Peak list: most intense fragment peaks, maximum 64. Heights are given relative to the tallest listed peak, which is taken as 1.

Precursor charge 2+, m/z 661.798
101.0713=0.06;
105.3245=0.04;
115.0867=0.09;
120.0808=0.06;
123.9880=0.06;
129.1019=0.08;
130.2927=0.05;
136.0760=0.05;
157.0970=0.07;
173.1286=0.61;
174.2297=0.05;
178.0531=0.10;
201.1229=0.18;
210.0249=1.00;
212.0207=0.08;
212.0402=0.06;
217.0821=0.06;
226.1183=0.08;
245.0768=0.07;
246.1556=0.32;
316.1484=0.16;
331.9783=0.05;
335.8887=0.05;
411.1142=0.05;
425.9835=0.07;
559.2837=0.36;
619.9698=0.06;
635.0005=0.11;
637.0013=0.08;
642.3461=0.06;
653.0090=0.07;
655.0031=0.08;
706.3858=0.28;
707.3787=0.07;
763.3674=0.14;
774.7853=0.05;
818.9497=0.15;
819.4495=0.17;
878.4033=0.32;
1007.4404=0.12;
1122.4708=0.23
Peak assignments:
ion	m/z
y2	246.1556
y5	559.2837
y7	763.3674
y8	878.4033
y9	1007.4404
y10	1122.4708
b2	201.1229
b3	316.1484
a2	173.1286
internal TD	217.0821
internal DE	245.0768
immonium F	120.0808
Top hit: SLDEN(deam)GFPTDAR, 0.99
Modified residues: deamidation on N5
Theoretical neutral mass: 1321.5786 Da
Bond coverage: 6 of 11
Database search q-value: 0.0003
Order taken from the database: S1-L2, G6-F7, P8-D10, A11-R12

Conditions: The study's record names Leishmania tarentolae and Trypanosoma cruzi cruzi. Cryo-EM study of mitoribosomes purified from the kinetoplastid parasites Leishmania tarentolae and Trypanosoma cruzi. Proteomics of the purified mitoribosome samples identifies their protein composition. The two species are analysed separately, without a treatment comparison. The digestion used trypsin. Acquisition was done on Q Exactive.